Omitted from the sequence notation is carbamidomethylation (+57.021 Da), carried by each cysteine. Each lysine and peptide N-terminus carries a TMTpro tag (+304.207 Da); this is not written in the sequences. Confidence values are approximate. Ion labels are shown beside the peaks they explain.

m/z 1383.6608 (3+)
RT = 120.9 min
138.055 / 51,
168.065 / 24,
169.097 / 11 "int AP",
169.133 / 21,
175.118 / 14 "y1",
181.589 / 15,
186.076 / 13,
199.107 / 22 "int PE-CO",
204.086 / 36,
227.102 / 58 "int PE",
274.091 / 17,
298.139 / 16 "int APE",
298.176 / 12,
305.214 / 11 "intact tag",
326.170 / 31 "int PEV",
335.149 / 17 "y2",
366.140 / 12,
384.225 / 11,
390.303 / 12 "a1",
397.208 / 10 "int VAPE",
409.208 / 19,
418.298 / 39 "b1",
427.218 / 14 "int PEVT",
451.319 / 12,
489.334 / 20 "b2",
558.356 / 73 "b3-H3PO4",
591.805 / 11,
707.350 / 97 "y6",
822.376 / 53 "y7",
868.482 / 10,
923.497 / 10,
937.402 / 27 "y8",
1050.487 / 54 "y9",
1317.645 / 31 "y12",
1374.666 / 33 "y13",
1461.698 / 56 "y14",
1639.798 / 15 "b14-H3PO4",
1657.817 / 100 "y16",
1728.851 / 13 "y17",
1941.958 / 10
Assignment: LAS(+79.97)PSGSTSS(+79.97)GLEVVAPEVTSAPVSGPGILDDSATICR
Probability: 20%
Competing matches: LAS(+79.97)PSGSTS(+79.97)SGLEVVAPEVTSAPVSGPGILDDSATICR, probability 15%; LAS(+79.97)PSGS(+79.97)TSSGLEVVAPEVTSAPVSGPGILDDSATICR, probability 15%; LAS(+79.97)PS(+79.97)GSTSSGLEVVAPEVTSAPVSGPGILDDSATICR, probability 10%
Precursor neutral mass: 4147.961 Da

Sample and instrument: Organism of origin: Mus musculus. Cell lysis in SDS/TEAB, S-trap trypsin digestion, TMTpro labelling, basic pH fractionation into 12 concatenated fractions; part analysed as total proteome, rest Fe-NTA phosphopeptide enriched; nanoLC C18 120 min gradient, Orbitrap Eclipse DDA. The sample: material: chondrocytes; extract: phosphopeptide enriched (Fe-NTA); fraction: 02. The digestion used trypsin.